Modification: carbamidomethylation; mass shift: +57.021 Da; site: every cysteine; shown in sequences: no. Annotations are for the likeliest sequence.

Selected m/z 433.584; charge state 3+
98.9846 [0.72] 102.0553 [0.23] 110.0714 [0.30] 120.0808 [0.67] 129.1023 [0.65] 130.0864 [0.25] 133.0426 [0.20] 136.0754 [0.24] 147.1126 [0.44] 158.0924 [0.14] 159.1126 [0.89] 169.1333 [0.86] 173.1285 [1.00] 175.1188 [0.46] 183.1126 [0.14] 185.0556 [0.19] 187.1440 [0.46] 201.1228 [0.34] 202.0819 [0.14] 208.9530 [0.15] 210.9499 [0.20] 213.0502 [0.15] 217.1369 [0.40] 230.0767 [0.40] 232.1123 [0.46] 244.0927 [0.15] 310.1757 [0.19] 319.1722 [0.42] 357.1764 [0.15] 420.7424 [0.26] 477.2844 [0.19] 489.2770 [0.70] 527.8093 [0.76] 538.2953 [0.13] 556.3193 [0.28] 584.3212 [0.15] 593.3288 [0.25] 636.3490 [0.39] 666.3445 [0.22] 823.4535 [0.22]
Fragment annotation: 175.1188 y1+ +R, 556.3193 y5+, 527.8093 y10++, 593.3288 y11++ +M, 420.7424 b8++, 477.2844 b9++ +L, 158.0924 y1-NH3+, 584.3212 y11-H2O++, 823.4535 b8-NH3+, 217.1369 a2+
Sequence: LMTLAGRPLNGR
How sure: 99%
Elemental formula: C55H99N19O15S | Monoisotopic mass: 1297.7289 Da | Share of listed intensity explained: 21% | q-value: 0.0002 | Observed mass: 1297.730 Da | Order not fixed by the main ion series: T3-R7, N10-G11

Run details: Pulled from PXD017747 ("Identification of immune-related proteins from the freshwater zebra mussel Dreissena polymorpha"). Material from Dreissena polymorpha was analysed. Cleaved with trypsin. The instrument used was Q Exactive HF.